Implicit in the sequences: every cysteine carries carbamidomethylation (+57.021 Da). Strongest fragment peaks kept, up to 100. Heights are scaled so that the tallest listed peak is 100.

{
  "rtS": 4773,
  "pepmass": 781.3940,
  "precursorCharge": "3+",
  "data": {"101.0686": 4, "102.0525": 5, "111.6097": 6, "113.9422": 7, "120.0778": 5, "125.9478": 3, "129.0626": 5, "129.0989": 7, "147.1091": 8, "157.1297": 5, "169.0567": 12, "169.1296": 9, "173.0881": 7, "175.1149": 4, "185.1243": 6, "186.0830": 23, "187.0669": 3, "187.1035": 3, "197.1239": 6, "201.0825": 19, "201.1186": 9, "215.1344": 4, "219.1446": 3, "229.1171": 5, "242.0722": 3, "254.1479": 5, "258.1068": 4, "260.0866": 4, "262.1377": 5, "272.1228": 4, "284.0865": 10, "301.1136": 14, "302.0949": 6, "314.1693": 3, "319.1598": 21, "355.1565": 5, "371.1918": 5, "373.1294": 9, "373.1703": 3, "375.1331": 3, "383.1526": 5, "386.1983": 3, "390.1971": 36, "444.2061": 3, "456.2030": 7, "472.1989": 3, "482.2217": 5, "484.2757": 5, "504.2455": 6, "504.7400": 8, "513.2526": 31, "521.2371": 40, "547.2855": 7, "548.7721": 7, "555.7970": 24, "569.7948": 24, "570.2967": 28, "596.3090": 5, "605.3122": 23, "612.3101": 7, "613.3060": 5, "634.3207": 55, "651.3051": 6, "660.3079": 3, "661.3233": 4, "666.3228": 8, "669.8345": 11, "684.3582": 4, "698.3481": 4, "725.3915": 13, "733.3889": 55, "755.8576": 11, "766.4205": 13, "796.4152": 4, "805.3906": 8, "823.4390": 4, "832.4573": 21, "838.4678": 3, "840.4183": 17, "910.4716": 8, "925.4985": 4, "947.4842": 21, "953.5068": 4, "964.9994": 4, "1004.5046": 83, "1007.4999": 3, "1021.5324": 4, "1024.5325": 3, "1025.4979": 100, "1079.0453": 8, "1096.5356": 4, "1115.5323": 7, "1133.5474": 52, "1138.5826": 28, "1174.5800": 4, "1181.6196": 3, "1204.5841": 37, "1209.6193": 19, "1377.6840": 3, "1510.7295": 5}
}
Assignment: GQDIRPVGSDIAEGDVVLMAGDK
How sure: 99%
PTMs: none | Elemental formula: C98H164N28O36S | Calculated mass: 2341.1584 Da | Precursor mass error: +0.8 ppm | Share of listed intensity explained: 71% | Neutral mass: 2341.160 Da
Annotated peaks: {"229.1171": "int. DI", "254.1479": "int. PVG", "258.1068": "int. AEG", "260.0866": "int. GSD", "262.1377": "y2", "272.1228": "int. GDV", "284.0865": "b3-17", "301.1136": "b3", "302.0949": "int. EGD", "314.1693": "int. IAE", "319.1598": "y3", "371.1918": "int. IAEG", "373.1703": "y4-17", "375.1331": "int. MAGD", "390.1971": "y4", "504.2455": "b10-18(2+)", "504.7400": "b10-17(2+)", "513.2526": "b10(2+)", "521.2371": "y5", "569.7948": "b11(2+)", "570.2967": "b5", "596.3090": "b12-18(2+)", "605.3122": "b12(2+)", "634.3207": "y6", "661.3233": "b13-17(2+)", "669.8345": "b13(2+)", "698.3481": "b14(2+)", "733.3889": "y7", "755.8576": "b15(2+)", "766.4205": "b7", "805.3906": "b16(2+)", "823.4390": "b8", "832.4573": "y8", "910.4716": "b9", "947.4842": "y9", "1004.5046": "y10", "1021.5324": "y20(2+)", "1025.4979": "b10", "1079.0453": "y21(2+)", "1115.5323": "y11-18", "1133.5474": "y11", "1138.5826": "b11", "1181.6196": "a12", "1204.5841": "y12", "1209.6193": "b12", "1377.6840": "b14-18"}

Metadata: Source species: Marchantia polymorpha. Recorded for this sample: run type: fraction series; material: thallus with rhizoids; pooled conditions: Tak-1, Tak-2, Mpfer-1, Mpmri-1; extract: strong cation exchange fractionation; fraction: SCX fraction 5. Proteolytic enzyme: trypsin. MS2 spectra: HCD, acquired on Q Exactive Plus.